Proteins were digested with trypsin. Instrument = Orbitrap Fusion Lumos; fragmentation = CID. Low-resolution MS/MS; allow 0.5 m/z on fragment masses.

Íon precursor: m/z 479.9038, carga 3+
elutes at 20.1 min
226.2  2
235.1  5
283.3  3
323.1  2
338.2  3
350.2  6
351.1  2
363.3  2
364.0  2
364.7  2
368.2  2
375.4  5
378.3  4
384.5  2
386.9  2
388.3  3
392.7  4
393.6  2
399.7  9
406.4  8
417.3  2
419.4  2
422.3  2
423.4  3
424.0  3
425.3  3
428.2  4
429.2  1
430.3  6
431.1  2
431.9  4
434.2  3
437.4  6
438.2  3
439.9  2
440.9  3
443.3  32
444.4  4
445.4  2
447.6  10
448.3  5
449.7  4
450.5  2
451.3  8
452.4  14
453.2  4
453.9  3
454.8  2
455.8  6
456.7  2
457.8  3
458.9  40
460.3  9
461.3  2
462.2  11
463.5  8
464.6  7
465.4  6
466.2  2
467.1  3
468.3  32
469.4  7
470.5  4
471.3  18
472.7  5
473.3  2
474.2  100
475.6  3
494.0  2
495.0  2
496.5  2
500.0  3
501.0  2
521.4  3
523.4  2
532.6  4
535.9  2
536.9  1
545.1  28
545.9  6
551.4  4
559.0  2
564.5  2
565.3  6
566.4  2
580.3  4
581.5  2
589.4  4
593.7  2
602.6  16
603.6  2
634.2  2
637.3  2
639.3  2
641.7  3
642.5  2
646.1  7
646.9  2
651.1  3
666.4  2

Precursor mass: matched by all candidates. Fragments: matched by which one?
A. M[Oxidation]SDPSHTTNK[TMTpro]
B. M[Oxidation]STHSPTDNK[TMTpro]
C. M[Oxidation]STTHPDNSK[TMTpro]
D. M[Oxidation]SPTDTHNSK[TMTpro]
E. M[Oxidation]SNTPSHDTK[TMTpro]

A
In terms of matched b and y ions, the counts are 17 for A, 12 for B, 12 for C, 9 for D and 11 for E.

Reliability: 99%
Annotated peaks: 235.1 b2, 350.2 b3, 351.1 b3+i, 451.3 y1, 474.2 prec-18(3+), 545.1 y7(2+), 565.3 y2, 566.4 y2+i, 602.6 y8(2+), 666.4 y3